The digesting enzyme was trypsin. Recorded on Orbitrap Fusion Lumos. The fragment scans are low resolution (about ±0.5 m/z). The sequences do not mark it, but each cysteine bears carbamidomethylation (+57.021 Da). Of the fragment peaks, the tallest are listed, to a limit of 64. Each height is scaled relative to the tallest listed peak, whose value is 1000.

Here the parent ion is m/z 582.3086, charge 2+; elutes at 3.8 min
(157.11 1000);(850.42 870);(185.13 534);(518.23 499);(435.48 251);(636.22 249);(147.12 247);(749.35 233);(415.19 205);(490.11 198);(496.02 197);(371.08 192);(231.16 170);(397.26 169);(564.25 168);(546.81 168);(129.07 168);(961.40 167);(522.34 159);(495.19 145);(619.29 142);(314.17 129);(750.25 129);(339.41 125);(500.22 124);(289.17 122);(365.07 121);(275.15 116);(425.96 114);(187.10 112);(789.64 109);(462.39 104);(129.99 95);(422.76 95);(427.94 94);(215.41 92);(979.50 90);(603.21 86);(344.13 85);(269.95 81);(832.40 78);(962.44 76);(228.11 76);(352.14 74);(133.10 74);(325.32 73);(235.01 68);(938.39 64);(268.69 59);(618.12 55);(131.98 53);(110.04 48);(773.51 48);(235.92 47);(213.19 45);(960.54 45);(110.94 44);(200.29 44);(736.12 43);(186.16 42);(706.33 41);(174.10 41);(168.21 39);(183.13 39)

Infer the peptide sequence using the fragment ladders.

The precursor is at m/z 582.3086, its charge is 2+, and its neutral mass is 1162.603 Da.

Starting from water plus a proton (19.018), the y series reads from the C-terminus:
y1 147.12: +128.10 = K/Q
y2 275.15: +128.03 = K/Q
y4 522.34: +247.19 = tentatively C(+57.02) + S, order unknown
y5 636.22: +113.88 = N
y6 749.35: +113.13 = L/I
y7 850.42: +101.07 = T
y8 979.50: +129.08 = E
From the last y ion up to MH+: 184.11 = tentatively A + L/I, or P + S, order unknown

b ladder, starting at 1.007 for a proton, read from the N-terminus:
b2 185.13: +184.12 = tentatively A + L/I, or P + S, order unknown
b3 314.17: +129.04 = E
b4 415.19: +101.02 = T

The steps fix <184.12>ETLN<247.19>(K/Q)(K/Q), where a mass stands for residues that they leave open. Each L may be isoleucine.

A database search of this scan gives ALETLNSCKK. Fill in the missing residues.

Gap 184.12 -> AL (184.121)
Gap 247.19 -> SC(cam) (247.063)
The peptide's calculated mass is 1162.602 Da.

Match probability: 99%
Annotation: {"147.12": "y_1", "275.15": "y_2", "522.34": "y_4", "636.22": "y_5", "749.35": "y_6", "850.42": "y_7", "425.96": "y_7 2+", "979.50": "y_8", "546.81": "y_9 2+", "185.13": "b_2", "314.17": "b_3", "415.19": "b_4", "129.07": "y_1-H2O", "619.29": "y_5-NH3", "832.40": "y_7-H2O", "397.26": "b_4-H2O", "157.11": "a_2", "750.25": "y_6 M+1"}